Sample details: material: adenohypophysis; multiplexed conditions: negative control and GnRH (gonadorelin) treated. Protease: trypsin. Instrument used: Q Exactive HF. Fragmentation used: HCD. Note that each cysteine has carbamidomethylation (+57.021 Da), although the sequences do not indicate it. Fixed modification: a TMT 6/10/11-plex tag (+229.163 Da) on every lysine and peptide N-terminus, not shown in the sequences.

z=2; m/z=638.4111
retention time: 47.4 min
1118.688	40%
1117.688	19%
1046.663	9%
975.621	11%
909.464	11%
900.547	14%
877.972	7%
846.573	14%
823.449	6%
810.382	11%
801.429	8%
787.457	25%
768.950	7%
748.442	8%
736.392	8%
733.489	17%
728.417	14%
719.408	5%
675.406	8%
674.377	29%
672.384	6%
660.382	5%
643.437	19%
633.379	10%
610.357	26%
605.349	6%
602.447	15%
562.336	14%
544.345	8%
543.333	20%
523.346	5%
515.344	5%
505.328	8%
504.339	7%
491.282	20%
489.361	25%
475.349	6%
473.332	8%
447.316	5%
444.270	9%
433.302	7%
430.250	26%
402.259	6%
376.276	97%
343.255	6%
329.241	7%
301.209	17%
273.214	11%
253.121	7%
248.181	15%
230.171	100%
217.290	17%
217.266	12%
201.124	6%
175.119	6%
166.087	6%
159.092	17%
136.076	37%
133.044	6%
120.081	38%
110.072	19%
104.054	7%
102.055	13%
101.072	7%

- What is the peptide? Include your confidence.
  - AELMLLK (0.99)

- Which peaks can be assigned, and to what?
  376.276 = y1 +K; 489.361 = y2 +L; 602.447 = y3 +L; 733.489 = y4 +M; 846.573 = y5 +L; 975.621 = y6 +E; 301.209 = b1 +A; 430.250 = b2 +E; 543.333 = b3 +L; 674.377 = b4 +M; 787.457 = b5 +L; 900.547 = b6 +L; 273.214 = a1; 402.259 = a2; 515.344 = a3; 102.055 = E immonium; 104.054 = M immonium; 230.171 = cleaved tag

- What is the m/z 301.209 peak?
  The identity of the m/z 301.209 peak is b1: the first residue (A), charge 1+.

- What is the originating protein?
  GRIP and coiled-coil domain-containing protein 2 (Gcc2, D3ZZL9), residues 914 to 920.